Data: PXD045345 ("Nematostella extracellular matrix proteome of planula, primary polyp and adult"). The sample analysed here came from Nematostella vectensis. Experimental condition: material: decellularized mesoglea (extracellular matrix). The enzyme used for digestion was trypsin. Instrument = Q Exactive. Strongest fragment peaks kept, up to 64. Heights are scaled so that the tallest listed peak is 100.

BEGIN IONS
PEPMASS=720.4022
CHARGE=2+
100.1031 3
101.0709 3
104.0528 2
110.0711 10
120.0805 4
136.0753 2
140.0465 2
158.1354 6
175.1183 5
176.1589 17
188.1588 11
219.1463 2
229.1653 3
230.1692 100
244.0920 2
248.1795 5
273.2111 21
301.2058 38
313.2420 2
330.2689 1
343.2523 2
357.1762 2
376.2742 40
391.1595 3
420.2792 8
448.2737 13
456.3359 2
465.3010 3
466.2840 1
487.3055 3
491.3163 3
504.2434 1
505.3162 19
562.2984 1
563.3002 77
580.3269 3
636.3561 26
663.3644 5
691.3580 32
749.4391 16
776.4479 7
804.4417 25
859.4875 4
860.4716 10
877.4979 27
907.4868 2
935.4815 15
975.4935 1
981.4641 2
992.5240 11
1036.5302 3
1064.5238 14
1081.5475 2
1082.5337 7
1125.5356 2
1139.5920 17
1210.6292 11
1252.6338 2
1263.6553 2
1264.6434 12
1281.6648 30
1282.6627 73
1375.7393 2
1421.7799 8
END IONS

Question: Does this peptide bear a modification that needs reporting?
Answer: Yes, modified as follows: a TMT 6/10/11-plex tag on the N-terminus and a TMT 6/10/11-plex tag on K8.

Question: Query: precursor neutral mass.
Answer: It is 1438.790 Da, since (m/z − 1.00728) × 2 gives that value.

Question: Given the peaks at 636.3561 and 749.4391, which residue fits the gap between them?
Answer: Between the peaks lies a gap of 113.0830, matching leucine or isoleucine (L/I), for which the residue mass is 113.0841.

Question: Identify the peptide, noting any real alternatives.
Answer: [TMT6plex]-AFDQLMEK[TMT6plex], probability 99%

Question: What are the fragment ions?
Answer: y1 at 376.2742; y2 at 505.3162; y3 at 636.3561; y4 at 749.4391; y5 at 877.4979; y6 at 992.5240; y7 at 1139.5920; b1 at 301.2058; b2 at 448.2737; b3 at 563.3002; b4 at 691.3580; b5 at 804.4417; b6 at 935.4815; b7 at 1064.5238; y2-H2O at 487.3055; y5-H2O at 859.4875; y5-NH3 at 860.4716; y6-NH3 at 975.4935; a1 at 273.2111; a2 at 420.2792; a4 at 663.3644; a5 at 776.4479; a6 at 907.4868; a7 at 1036.5302; internal-DQ at 244.0920; internal-DQL at 357.1762; internal-FDQ at 391.1595; internal-FDQL at 504.2434; immonium Q at 101.0709; immonium M at 104.0528; immonium F at 120.0805; whole tag at 230.1692

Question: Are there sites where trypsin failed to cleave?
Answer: Missed cleavages: none.

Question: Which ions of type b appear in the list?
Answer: b1, b2, b3, b4, b5, b6 and b7.

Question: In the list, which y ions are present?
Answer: y1, y2, y3, y4, y5, y6 and y7.